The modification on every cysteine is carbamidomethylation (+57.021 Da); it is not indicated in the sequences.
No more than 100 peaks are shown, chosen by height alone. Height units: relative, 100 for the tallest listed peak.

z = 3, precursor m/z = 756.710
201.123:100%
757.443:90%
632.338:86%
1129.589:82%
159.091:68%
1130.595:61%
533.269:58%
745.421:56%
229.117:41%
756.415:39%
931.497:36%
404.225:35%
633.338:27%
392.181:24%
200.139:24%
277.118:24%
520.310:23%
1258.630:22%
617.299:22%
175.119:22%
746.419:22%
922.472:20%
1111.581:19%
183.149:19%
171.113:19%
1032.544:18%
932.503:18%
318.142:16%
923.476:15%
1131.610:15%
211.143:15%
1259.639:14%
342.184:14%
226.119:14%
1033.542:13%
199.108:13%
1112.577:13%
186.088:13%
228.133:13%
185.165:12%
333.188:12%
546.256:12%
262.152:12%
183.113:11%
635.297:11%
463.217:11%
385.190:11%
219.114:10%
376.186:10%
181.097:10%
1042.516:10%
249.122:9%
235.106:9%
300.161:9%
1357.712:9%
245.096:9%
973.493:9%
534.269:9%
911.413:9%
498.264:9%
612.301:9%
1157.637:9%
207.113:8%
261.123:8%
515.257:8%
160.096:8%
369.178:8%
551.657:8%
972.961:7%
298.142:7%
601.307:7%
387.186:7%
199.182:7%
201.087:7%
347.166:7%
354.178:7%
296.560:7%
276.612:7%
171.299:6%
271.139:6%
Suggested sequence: DIYATAFEVEPTWLVEAASR 0.99
Chemical formula: C104H154N24O33; Backbone bonds with an ion: 16 of 19; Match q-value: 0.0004; Source protein: Ribonucleoside-diphosphate reductase (nrdA, Q1LIR6); Taxon: Cupriavidus metallidurans; Residues whose order the peaks leave open: D1-I2, T5-A6, F7-E8
Peak assignments:
159.091  W immonium
160.096  W immonium 13C
171.113  internal PT-CO
175.119  y1+
181.097  internal PT-H2O
199.108  internal PT
201.087  internal EA
201.123  a2+
207.113  internal YA-CO
219.114  internal AF
229.117  b2+
235.106  internal YA
249.122  internal FE-CO
262.152  y2+
277.118  internal FE
333.188  y3+
376.186  internal FEV
392.181  b3+
404.225  y4+
463.217  b4+
515.257  y5-H2O+
533.269  y5+
534.269  y5+ 13C
546.256  b5-H2O+
617.299  b6-H2O+
632.338  y6+
633.338  y6+ 13C
635.297  b6+
745.421  y7+
746.419  y7+ 13C
911.413  b8+
931.497  y8+
932.503  y8+ 13C
1032.544  y9+
1033.542  y9+ 13C
1111.581  y10-H2O+
1112.577  y10-H2O+ 13C
1129.589  y10+
1130.595  y10+ 13C
1258.630  y11+
1259.639  y11+ 13C
1357.712  y12+

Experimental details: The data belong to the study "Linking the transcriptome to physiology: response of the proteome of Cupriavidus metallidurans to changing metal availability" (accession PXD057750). Sample: Cupriavidus metallidurans CH34. The sample: medium: Tris-buffered mineral salt medium with sodium gluconate. Cleaved with trypsin. Tandem mass spectra were obtained on Orbitrap Exploris 480 by means of HCD fragmentation.